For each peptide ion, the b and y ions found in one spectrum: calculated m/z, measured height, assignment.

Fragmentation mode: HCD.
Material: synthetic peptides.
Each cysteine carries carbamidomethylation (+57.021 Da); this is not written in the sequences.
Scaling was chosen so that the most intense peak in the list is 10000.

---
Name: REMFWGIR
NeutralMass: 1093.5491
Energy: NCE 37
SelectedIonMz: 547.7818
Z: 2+
mz: [175.119, 286.151, 288.203, 345.224, 375.673, 404.184, 417.191, 531.304, 564.260, 678.372, 750.339, 807.361, 809.413, 920.445, 938.455]
relInt: [10000, 983, 400, 1246, 194, 186, 891, 1797, 2676, 1477, 1674, 8555, 5000, 2201, 4575]
ion: ["y1", "b2", "y2", "y3", "b5^2", "b6^2", "b3", "y4", "b4", "y5", "b5", "b6", "y6", "b7", "y7"]

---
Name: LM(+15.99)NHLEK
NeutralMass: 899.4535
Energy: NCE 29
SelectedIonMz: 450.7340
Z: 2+
mz: [147.113, 394.192, 512.229, 640.341, 754.355, 787.377]
relInt: [10000, 2698, 3201, 4309, 2712, 4434]
ion: ["y1", "y6^2", "b4", "y5", "b6", "y6"]

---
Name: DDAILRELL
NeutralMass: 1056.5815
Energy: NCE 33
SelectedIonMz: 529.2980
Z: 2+
mz: [132.102, 231.061, 245.186, 302.098, 342.687, 374.229, 378.753, 407.209, 415.182, 528.266, 530.330, 643.414, 684.367, 756.498, 813.410, 827.535, 926.494, 942.562]
relInt: [1699, 7739, 599, 5288, 176, 81, 128, 265, 676, 88, 2561, 10000, 507, 4468, 2568, 3691, 1031, 295]
ion: ["y1", "b2", "y2", "b3", "b6^2", "y3", "y6^2", "b7^2", "b4", "b5", "y4", "y5", "b6", "y6", "b7", "y7", "b8", "y8"]

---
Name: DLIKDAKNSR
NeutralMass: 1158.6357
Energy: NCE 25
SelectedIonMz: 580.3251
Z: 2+
mz: [175.119, 229.118, 262.151, 342.202, 376.194, 409.728, 466.270, 504.289, 522.812, 575.326, 585.324, 656.361, 690.353, 784.456, 818.448, 931.532]
relInt: [2239, 5791, 460, 2756, 1547, 9248, 8643, 1193, 6069, 3586, 2732, 784, 10000, 573, 9106, 1614]
ion: ["y1", "b2", "y2", "b3", "y3", "y7^2", "y8^2", "y4", "y9^2", "y5", "b5", "b6", "y6", "b7", "y7", "y8"]

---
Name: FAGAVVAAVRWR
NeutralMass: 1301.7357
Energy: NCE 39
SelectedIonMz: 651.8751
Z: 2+
mz: [175.119, 219.113, 276.134, 347.171, 361.198, 379.725, 429.259, 446.240, 478.793, 517.299, 542.822, 578.341, 687.405, 758.442, 857.510, 942.552, 956.579, 1084.637]
relInt: [10000, 1141, 2316, 1278, 369, 192, 305, 517, 336, 184, 464, 551, 306, 695, 546, 171, 291, 251]
ion: ["y1", "b2", "b3", "b4", "y2", "y6^2", "y7^2", "b5", "y8^2", "y3", "y10^2", "y11^2", "y5", "y6", "y7", "b10", "y8", "y10"]